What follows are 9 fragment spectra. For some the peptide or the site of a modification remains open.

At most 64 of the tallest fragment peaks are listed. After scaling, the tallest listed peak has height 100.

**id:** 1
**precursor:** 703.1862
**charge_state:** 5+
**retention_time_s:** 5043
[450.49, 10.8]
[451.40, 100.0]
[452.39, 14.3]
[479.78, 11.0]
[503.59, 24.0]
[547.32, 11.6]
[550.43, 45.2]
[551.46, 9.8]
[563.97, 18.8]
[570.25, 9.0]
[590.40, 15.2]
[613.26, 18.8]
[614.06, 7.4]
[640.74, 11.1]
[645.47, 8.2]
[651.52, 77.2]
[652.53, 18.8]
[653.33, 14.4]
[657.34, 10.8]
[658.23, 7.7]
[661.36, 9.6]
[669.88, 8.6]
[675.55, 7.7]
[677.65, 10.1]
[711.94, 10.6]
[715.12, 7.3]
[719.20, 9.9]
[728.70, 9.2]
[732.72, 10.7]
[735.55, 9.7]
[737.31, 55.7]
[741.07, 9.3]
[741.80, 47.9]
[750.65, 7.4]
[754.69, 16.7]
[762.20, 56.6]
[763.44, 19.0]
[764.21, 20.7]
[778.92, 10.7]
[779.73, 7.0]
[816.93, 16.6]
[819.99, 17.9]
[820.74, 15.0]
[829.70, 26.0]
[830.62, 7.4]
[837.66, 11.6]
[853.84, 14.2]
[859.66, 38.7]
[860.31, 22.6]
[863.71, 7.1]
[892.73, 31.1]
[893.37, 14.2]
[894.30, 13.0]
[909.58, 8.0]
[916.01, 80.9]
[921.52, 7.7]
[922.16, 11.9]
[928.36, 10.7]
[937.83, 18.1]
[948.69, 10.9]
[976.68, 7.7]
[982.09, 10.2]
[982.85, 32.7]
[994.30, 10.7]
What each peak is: 450.49: b5^2+; 451.40: y1; 452.39: y1 isotope; 550.43: y2; 551.46: y2 isotope; 563.97: b7^2+; 651.52: y3; 652.53: y3 isotope; 677.65: b9^2+; 715.12: y10^2+; 750.65: y4; 837.66: y5; 863.71: b13^2+; 928.36: b14^2+; 937.83: y14^2+; 994.30: y15^2+
Leading candidate: (+304.21)-RPLIDQVVQTALSETQDPEEVSVTVK(+304.21), carrying a sodium ion in place of a proton (+21.982 Da) at an undetermined site [90%]
Protein: Clathrin heavy chain 1 (Cltc, P11442)

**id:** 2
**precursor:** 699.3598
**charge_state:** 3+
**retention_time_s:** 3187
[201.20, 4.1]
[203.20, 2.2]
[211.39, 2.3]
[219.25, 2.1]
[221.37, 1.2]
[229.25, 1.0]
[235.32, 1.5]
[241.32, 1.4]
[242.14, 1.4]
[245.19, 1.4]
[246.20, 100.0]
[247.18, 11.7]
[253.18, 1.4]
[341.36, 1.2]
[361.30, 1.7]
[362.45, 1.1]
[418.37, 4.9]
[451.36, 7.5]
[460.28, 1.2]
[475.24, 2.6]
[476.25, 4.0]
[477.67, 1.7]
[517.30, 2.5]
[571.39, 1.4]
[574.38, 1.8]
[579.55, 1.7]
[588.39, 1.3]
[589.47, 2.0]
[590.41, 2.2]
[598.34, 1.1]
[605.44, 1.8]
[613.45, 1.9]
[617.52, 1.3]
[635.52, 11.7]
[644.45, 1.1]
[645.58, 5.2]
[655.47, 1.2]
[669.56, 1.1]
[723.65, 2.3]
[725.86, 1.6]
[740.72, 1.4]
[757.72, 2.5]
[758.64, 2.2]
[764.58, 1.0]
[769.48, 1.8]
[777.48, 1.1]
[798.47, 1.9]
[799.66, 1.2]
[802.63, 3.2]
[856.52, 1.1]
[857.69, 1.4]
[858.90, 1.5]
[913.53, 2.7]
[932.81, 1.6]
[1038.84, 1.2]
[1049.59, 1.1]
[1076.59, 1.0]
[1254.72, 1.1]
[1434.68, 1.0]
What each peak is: 246.20: y2; 418.37: b1; 476.25: y4; 517.30: b2; 645.58: b4; 913.53: y8
Leading candidate: (+304.21)-LVGAIVYYDGQHN(+0.98)DAR [95%]
Modified residues: an iTRAQ 8-plex tag on the N-terminus and deamidation on N13
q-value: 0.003
Protein: Glycerol-3-phosphate dehydrogenase, mitochondrial (Gpd2, P35571)

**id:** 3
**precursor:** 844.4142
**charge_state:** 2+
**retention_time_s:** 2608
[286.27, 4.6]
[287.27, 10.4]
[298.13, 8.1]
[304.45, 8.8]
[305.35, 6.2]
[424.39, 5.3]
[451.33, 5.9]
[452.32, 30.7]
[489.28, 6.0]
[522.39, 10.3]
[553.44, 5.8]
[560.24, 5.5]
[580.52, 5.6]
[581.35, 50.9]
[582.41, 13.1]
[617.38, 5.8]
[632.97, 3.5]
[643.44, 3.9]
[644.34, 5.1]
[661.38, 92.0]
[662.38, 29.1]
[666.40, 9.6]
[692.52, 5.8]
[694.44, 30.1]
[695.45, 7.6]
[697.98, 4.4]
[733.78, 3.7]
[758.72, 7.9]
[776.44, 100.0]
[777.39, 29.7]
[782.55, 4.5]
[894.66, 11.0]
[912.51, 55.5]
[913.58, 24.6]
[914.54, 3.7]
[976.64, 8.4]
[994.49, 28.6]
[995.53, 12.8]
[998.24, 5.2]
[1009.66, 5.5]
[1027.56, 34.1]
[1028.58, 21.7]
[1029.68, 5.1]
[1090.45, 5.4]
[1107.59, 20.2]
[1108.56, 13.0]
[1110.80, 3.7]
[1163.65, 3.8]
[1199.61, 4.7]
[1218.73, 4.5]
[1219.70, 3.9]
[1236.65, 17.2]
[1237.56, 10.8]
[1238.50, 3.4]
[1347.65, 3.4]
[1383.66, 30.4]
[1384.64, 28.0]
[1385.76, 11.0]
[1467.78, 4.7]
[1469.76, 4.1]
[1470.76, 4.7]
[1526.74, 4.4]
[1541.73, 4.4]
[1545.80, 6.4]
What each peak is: 286.27: y2-18; 287.27: y2-17; 424.39: a1; 452.32: b1; 489.28: y4; 553.44: a2; 560.24: y5; 581.35: b2; 582.41: b2 isotope; 643.44: y6-18; 644.34: y6-17; 661.38: y6; 662.38: y6 isotope; 666.40: a3; 694.44: b3; 695.45: b3 isotope; 776.44: y7; 777.39: y7 isotope; 894.66: b4-18; 912.51: b4; 913.58: b4 isotope; 994.49: y8; 995.53: y8 isotope; 1009.66: b5-18; 1027.56: b5; 1028.58: b5 isotope; 1090.45: y9-17; 1107.59: y9; 1108.56: y9 isotope; 1199.61: b7; 1218.73: y10-18; 1219.70: y10-18 isotope; 1236.65: y10; 1237.56: y10 isotope
Leading candidate: (+304.21)-FEIW(+31.99)DTAGQER [90%]
Modified residues: an iTRAQ 8-plex tag on the N-terminus and dioxidation on W4
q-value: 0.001

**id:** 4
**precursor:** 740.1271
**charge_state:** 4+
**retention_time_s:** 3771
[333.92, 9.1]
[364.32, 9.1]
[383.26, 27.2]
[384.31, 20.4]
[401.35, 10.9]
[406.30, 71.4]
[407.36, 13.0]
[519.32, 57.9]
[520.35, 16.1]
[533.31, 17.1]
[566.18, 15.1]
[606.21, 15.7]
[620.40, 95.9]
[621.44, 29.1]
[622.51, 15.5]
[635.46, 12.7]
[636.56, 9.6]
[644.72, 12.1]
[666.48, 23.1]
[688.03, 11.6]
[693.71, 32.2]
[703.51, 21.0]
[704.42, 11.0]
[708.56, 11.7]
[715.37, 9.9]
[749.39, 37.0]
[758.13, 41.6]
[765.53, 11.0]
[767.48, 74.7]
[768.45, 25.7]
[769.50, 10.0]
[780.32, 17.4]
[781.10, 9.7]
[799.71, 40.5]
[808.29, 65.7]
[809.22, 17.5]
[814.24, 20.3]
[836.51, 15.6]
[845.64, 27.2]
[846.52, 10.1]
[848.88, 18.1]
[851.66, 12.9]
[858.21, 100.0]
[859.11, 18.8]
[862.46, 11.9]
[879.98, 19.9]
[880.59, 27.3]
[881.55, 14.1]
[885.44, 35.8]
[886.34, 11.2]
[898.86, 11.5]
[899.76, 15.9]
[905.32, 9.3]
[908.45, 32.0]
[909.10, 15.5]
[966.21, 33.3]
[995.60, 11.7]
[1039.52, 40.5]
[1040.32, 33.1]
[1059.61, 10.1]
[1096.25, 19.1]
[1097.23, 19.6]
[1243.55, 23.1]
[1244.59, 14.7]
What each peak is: 406.30: b1 or y3; 519.32: y4; 520.35: y4 isotope; 620.40: y5; 621.44: y5 isotope; 666.48: b3; 693.71: y15^3+; 758.13: b8^2+; 765.53: b4; 858.21: b10^2+; 880.59: b5; 881.55: b5 isotope; 908.45: b11^2+; 966.21: b12^2+; 995.60: b6; 1039.52: y15^2+; 1097.23: y16^2+; 1243.55: y10; 1244.59: y10 isotope
Leading candidate: (+304.21)-TIM(+15.99)VDDSK(+304.21)TVTDM(+31.99)LMTIC(+57.02)AR [65%]; (+304.21)-TIM(+15.99)VDDSK(+304.21)TVTDMLM(+31.99)TIC(+57.02)AR [25%]
These differ only in where the modification sits.
Protein: Talin 1 (Tln1, G3V852)

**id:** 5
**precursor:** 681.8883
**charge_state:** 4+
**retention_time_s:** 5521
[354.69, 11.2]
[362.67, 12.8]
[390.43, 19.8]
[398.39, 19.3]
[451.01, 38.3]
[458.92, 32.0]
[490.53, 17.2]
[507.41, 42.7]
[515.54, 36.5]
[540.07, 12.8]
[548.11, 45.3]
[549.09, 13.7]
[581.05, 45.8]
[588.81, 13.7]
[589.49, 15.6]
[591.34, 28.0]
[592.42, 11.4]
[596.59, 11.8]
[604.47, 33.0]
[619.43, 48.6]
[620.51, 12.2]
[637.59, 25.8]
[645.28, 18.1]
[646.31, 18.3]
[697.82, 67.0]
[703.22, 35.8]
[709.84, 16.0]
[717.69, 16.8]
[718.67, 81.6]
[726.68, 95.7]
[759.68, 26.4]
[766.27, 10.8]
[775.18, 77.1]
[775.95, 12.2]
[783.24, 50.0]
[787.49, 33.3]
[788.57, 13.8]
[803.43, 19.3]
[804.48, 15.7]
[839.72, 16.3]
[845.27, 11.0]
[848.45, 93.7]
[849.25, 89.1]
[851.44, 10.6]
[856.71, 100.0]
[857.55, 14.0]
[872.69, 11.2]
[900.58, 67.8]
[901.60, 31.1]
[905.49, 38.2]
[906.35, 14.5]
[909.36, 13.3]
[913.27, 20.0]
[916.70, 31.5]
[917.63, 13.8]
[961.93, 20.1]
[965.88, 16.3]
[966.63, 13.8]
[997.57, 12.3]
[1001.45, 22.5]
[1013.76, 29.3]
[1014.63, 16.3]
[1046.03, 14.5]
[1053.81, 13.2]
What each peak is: -
Leading candidate: unknown

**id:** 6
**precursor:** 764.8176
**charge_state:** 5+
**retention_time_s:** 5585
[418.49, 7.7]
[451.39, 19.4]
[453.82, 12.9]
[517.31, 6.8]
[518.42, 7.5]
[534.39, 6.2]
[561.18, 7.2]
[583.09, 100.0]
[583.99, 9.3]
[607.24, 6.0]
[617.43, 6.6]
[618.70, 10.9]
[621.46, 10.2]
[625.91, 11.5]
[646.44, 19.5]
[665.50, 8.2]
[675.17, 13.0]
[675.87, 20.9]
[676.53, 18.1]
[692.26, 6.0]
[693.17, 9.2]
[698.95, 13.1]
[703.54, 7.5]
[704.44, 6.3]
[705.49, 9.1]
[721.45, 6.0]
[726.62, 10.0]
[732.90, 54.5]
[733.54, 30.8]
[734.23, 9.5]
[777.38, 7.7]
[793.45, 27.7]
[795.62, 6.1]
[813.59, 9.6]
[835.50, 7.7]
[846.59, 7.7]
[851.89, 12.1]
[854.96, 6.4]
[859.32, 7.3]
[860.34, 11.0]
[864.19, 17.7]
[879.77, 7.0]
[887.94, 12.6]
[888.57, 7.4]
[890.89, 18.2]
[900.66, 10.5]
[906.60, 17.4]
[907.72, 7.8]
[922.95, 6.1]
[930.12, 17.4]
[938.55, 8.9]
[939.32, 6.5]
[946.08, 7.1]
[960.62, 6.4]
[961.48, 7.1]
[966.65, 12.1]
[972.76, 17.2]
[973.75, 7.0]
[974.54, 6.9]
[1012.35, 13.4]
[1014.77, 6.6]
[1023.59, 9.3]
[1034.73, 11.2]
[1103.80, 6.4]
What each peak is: 451.39: y1; 517.31: b2; 534.39: y4^2+; 583.09: y5^2+; 618.70: y6^2+; 646.44: b3; 698.95: y15^3+; 732.90: y8^2+ or y16^3+; 793.45: b4; 906.60: b5; 907.72: b5 isotope; 938.55: y13^2+; 1012.35: y14^2+; 1023.59: b15^2+; 1034.73: b6
Leading candidate: (+304.21)-IVEFLQSFDEITAM(+15.99)TGD(-18.01)GVNDAPALK(+304.21)K(+304.21) [65%]; (+304.21)-IVEFLQSFDEITAM(+15.99)TGDGVND(-18.01)APALK(+304.21)K(+304.21) [15%]; (+304.21)-IVEFLQSFDEITAM(+15.99)T(-18.01)GDGVNDAPALK(+304.21)K(+304.21) [5%]; other [15%]
These differ only in where the modification sits.

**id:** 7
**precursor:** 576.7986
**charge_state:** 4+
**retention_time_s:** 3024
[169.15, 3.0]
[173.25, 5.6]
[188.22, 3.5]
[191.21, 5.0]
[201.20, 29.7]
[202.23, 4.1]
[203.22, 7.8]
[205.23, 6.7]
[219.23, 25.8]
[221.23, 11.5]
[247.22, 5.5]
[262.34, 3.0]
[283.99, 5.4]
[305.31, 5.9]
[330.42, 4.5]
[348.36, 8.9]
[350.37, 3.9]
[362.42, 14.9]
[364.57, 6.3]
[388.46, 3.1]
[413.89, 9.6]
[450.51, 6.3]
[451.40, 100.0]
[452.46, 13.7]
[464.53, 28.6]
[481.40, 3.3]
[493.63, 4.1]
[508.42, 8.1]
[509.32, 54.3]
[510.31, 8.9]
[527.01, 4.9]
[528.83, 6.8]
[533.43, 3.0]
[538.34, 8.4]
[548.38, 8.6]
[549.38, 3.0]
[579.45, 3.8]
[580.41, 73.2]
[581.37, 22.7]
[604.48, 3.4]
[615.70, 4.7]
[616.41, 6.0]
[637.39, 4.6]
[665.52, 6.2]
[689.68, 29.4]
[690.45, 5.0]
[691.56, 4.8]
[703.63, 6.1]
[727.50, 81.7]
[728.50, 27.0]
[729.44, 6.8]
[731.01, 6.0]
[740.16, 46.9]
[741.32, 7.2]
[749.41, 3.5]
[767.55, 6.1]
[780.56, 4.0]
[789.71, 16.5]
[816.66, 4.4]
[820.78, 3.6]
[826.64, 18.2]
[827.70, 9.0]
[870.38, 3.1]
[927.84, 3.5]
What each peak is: 362.42: b1; 413.89: b5^2+; 451.40: y1; 452.46: y1 isotope; 464.53: b6^2+; 481.40: a2; 509.32: b2; 510.31: b2 isotope; 548.38: y2-18; 580.41: b3; 581.37: b3 isotope; 665.52: y3; 689.68: y9^2+; 727.50: b4; 728.50: b4 isotope; 740.16: y10^2+; 789.71: y11^2+; 826.64: b5; 827.70: b5 isotope
Leading candidate: (+304.21)-GFAFVTFD(-18.01)DHDTVDK(+304.21) [25%]; (+304.21)-GFAFVTFDD(-18.01)HDTVDK(+304.21) [25%]; (+304.21)-GFAFVTFDDHD(-18.01)TVDK(+304.21) [25%]; (+304.21)-GFAFVTFDDHDT(-18.01)VDK(+304.21) [15%]; other [10%]
These differ only in where the modification sits.

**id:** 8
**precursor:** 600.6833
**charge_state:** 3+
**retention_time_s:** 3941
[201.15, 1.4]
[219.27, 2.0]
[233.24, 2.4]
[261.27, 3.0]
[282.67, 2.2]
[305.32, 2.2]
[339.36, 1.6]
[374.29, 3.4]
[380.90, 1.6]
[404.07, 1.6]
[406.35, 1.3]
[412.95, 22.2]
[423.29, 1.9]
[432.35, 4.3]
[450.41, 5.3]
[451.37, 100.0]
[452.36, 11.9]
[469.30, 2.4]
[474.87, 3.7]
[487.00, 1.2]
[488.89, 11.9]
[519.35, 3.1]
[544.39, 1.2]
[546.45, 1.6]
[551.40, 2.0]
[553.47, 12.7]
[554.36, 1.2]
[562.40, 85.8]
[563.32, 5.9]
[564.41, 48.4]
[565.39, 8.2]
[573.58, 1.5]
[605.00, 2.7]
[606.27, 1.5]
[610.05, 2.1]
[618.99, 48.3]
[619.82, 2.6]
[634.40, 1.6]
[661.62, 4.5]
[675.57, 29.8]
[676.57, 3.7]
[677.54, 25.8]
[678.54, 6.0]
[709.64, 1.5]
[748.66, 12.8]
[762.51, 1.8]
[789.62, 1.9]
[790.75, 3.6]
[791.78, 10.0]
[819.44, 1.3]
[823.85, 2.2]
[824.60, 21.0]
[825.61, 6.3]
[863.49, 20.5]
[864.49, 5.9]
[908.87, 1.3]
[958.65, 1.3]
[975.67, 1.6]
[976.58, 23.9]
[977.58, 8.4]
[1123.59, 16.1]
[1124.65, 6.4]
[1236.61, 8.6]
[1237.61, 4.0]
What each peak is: 282.67: y2^2+; 406.35: b1; 412.95: y4^2+; 432.35: b5^2+; 451.37: y1; 452.36: y1 isotope; 469.30: y5^2+; 488.89: b6^2+; 519.35: b2; 553.47: b7-18^2+; 562.40: b7^2+; 564.41: y2; 565.39: y2 isotope; 610.05: b8-18^2+; 618.99: b8^2+; 634.40: b3; 675.57: b9^2+; 677.54: y3; 678.54: y3 isotope; 748.66: b4; 824.60: y4; 825.61: y4 isotope; 863.49: b5; 864.49: b5 isotope; 976.58: b6; 977.58: b6 isotope; 1123.59: b7; 1124.65: b7 isotope; 1236.61: b8; 1237.61: b8 isotope
Leading candidate: (+304.21)-TLN(+0.98)NDIM(+15.99)LIK(+304.21) [80%]; (+304.21)-TLNN(+0.98)DIM(+15.99)LIK(+304.21) [15%]
These differ only in where the modification sits.

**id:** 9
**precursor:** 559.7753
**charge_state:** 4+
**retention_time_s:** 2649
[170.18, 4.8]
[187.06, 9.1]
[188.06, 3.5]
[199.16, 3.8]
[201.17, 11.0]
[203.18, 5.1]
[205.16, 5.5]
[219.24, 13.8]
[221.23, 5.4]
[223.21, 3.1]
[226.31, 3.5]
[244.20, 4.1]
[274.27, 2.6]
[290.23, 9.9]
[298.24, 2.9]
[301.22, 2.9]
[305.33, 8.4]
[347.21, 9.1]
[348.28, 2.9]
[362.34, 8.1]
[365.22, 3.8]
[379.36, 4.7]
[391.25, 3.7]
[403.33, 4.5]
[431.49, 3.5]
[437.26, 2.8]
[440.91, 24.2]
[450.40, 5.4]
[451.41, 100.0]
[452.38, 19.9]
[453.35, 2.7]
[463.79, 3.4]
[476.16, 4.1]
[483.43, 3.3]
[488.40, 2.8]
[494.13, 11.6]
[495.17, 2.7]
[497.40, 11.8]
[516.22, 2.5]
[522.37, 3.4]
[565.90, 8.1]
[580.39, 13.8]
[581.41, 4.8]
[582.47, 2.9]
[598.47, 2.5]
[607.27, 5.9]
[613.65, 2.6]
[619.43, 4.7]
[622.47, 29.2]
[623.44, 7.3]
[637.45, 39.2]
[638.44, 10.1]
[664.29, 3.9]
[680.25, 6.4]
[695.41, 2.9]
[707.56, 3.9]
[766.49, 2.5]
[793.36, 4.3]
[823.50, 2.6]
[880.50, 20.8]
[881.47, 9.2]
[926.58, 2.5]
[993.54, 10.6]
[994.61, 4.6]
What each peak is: 362.34: b1; 440.91: b5^2+; 451.41: y1; 452.38: y1 isotope; 463.79: y5^2+; 497.40: b6^2+; 565.90: y7^2+; 580.39: y2 or b2; 619.43: y3-18; 622.47: y8^2+; 637.45: y3; 638.44: y3 isotope; 695.41: b3; 707.56: y10^2+; 766.49: y4; 823.50: b4; 880.50: b5; 881.47: b5 isotope; 926.58: y5; 993.54: b6; 994.61: b6 isotope
Leading candidate: (+304.21)-GW(+31.99)DQGLLGM(+15.99)C(+57.02)EGEK(+304.21) [85%]; other [15%]
Modified residues: an iTRAQ 8-plex tag on the N-terminus, dioxidation on W2, oxidation on M9, carbamidomethylation on C10 and an iTRAQ 8-plex tag on K14
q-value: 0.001

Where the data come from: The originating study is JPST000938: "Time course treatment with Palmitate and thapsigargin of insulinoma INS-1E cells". Sample from Rattus rattus. enzyme=trypsin. Mass spectrometer: LTQ Orbitrap Velos. Fragmentation method: CID. Low-resolution MS/MS; allow 0.5 m/z on fragment masses.